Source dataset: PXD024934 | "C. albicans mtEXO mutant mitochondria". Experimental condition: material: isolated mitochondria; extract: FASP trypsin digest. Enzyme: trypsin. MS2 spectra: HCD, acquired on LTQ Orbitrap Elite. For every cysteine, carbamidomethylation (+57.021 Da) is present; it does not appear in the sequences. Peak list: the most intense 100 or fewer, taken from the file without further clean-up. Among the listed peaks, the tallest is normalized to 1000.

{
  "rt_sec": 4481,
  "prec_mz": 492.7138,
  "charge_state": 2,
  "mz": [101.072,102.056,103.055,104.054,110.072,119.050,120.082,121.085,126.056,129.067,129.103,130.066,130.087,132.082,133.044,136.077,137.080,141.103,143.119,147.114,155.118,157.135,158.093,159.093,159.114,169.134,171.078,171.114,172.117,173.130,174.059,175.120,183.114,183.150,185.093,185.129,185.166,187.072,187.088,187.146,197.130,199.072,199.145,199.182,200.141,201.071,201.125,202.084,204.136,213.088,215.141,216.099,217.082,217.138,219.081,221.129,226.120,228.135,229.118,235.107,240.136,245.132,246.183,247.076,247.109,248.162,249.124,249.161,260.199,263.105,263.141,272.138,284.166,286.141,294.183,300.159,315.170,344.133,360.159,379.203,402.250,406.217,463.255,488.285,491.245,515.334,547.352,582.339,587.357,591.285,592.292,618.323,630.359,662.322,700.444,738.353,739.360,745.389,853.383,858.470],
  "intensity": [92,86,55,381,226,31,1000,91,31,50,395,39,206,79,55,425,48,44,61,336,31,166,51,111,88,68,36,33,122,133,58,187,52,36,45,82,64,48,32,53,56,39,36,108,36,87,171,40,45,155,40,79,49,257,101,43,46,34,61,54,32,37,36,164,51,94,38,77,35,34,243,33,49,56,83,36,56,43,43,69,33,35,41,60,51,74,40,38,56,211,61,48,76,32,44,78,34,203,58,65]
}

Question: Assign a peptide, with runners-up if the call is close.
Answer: {"MDFPDMTK": "very high"}

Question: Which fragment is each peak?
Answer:
mz,ion
147.11,y1
248.16,y2
379.20,y3
591.29,y5
738.35,y6
853.38,y7
247.08,b2
129.10,y1-H2O
130.09,y1-NH3
219.08,a2
360.16,DFP internal
104.05,M immonium
120.08,F immonium
121.09,F immonium iso1
592.29,y5 iso1
739.36,y6 iso1

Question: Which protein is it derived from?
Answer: Uncharacterized protein (CAALFM_C502590CA, A0A1D8PNG7), residues 462 to 469.

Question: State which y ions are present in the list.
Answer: y1, y2, y3, y5, y6 and y7.